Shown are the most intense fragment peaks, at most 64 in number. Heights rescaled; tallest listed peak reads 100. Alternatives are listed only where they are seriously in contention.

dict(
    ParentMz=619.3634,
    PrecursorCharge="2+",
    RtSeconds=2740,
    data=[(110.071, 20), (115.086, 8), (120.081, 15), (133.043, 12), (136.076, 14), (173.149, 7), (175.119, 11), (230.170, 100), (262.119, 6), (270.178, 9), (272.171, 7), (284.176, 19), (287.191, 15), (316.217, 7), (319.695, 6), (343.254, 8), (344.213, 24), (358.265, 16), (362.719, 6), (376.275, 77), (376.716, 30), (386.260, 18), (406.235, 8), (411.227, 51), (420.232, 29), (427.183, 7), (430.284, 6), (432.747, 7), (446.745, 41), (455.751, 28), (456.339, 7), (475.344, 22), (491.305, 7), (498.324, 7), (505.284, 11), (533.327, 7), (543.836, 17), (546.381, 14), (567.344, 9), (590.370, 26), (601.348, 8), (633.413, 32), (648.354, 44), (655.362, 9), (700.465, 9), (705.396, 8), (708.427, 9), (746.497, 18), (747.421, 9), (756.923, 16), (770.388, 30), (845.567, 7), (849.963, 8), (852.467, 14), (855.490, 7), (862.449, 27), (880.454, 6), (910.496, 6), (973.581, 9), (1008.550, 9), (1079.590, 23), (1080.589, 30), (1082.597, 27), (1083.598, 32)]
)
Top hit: [TMT6plex]-GVFDVDK[TMT6plex] [almost certain, 99%]
Modifications: a TMT 6/10/11-plex tag on the N-terminus and a TMT 6/10/11-plex tag on K7 | Chemical formula: C51[13C]8H94N10[15N]2O16 | Explained intensity: 34% | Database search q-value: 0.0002 | Protein: Succinyl-CoA:3-ketoacid coenzyme A transferase 1, mitochondrial (Oxct1, Q9D0K2) | Position in protein: 474-480 | Taxon: Mus musculus | Observed mass: 1236.712 Da
Peak annotations:
immonium F 120.081
intact tag 230.170
b1 287.191
a2 358.265
y1 376.275
b2 386.260
y2 491.305
b3 533.327
y3 590.370
b4 648.354
y4 705.396
b5 747.421
y5 852.467
b6 862.449

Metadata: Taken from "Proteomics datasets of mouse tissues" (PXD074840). The origin of the sample is Mus musculus. Experimental condition: strain: C57BL/6N; sex: male and female mixed in TMT set. Proteins were cut into peptides with trypsin. Precursors were fragmented using HCD; instrument: Orbitrap Exploris 240.